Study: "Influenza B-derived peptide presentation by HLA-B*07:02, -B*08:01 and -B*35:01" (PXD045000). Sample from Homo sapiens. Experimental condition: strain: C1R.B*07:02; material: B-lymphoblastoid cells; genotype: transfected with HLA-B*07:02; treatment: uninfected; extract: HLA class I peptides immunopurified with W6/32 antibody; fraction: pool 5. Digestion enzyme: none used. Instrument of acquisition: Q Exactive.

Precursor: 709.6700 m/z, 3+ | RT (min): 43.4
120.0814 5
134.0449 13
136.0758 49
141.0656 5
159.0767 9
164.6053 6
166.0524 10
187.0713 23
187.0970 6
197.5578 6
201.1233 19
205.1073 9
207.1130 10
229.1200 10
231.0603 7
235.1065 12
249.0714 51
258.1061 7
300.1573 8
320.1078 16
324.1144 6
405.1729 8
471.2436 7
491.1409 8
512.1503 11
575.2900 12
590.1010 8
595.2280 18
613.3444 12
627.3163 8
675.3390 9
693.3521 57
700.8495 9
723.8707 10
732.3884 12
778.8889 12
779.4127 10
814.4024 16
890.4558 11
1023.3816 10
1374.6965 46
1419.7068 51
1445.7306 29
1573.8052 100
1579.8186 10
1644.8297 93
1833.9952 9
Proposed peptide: DLASKRAVEFQEAQAYADD, firm
Calculated monoisotopic mass: 2125.9916 Da
Explained intensity: 62%
Backbone bonds with an ion: 9 of 18
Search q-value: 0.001
From protein: Ras-related protein Rab-5C (RAB5C, P51148)
Protein positions: 137-155
Explained peaks: [(1573.8052, "b_14"), (1644.8297, "b_15"), (249.0714, "y_2"), (136.0758, "imm(Y)"), (1374.6965, "b_12"), (1445.7306, "b_13"), (187.0713, "int. AD"), (201.1233, "a_2"), (814.4024, "b_15-NH3(2+)"), (320.1078, "y_3"), (134.0449, "y_1"), (778.8889, "b_14-NH3(2+)"), (235.1065, "int. AY"), (207.1130, "int. AY-CO"), (229.1200, "b_2"), (159.0767, "int. AS"), (300.1573, "b_3"), (258.1061, "int. QE"), (231.0603, "y_2-H2O"), (120.0814, "imm(F)"), (141.0656, "int. AS-H2O")]